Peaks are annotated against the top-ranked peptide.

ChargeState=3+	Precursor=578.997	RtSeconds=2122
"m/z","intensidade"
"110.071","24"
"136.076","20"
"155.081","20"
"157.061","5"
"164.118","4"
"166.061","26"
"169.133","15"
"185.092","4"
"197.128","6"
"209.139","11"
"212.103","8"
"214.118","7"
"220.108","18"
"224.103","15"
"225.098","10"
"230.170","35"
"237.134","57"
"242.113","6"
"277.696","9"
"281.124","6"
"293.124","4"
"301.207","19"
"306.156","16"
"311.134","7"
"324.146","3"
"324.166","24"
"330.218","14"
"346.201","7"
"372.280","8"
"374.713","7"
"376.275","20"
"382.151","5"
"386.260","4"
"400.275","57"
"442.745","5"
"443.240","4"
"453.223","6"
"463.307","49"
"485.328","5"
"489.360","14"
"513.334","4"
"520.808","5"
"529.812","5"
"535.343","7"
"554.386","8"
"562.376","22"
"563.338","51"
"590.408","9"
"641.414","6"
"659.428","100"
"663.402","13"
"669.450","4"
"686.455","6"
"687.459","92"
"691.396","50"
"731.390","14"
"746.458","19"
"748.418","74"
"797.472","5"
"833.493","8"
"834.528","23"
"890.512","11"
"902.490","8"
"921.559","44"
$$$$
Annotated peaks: 463.307 y2 +K(tmt)S, 562.376 y3 +V, 659.428 y4 +P, 330.218 y4^2, 746.458 y5 +S, 833.493 y6 +S, 890.512 y7 +G, 301.207 b1 +(tmt)-A, 400.275 b2 +V, 563.338 b3 +Y, 691.396 b4 +Q, 748.418 b5 +G, 902.490 b7 +PG, 641.414 y4-H2O, 731.390 b5-NH3, 372.280 a2, 535.343 a3, 663.402 a4, 155.081 int. GP, 169.133 int. PV-CO, 185.092 int. SP, 197.128 int. PV, 212.103 int. GPG, 224.103 int. PGS-H2O, 242.113 int. PGS, 554.386 int. PVK(tmt), 136.076 Y immonium, 230.170 intact tag
Putative peptide: (tmt)-AVYQGPGSSPVK(tmt)S - near certain
Elemental formula: C72[13C]8H129N17[15N]2O23 | Monoisotopic mass: 1733.9718 Da | Explained intensity: 57% | Source protein: Catechol O-methyltransferase (Comt, O88587) | Protein positions: 253-265 | Species: Mus musculus

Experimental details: Species sampled: Mus musculus. Sample details: strain: C57BL/6N; sex: male and female mixed in TMT set. Digestion: trypsin. MS instrument: Orbitrap Exploris 240 | fragmentation: HCD.